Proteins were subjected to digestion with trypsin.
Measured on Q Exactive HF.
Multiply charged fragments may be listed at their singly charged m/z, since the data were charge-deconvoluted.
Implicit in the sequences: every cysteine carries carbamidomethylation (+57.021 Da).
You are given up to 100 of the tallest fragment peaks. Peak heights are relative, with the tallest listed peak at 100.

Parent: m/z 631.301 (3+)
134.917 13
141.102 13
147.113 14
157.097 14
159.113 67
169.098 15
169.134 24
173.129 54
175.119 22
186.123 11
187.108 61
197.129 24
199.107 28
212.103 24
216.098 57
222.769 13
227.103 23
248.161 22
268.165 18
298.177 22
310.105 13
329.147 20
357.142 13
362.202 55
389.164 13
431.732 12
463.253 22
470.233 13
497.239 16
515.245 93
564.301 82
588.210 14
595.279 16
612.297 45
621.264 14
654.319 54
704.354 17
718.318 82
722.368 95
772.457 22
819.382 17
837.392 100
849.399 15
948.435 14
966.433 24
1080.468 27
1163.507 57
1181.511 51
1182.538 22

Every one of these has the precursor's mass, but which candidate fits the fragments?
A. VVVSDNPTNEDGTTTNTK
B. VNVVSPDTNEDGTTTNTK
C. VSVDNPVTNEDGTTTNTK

Answer: C

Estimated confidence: almost certain, 99%
Identified fragments:
- y1, 147.113
- y2, 248.161
- y3, 362.202
- y4, 463.253
- y5, 564.301
- y7, 722.368
- y8, 837.392
- y9, 966.433
- y10, 1080.468
- y11, 1181.511
- b2, 187.108
- b5, 515.245
- b6, 612.297
- y7-18, 704.354
- y8-18, 819.382
- y9-18, 948.435
- y11-18, 1163.507
- b2-18, 169.098
- b3-18, 268.165
- b5-18, 497.239
- b6-17, 595.279
- a2, 159.113
- int PV-28, 169.134
- int PV, 197.129
- int NP, 212.103
- int TN, 216.098
- int PVT, 298.177
- int VDN, 329.147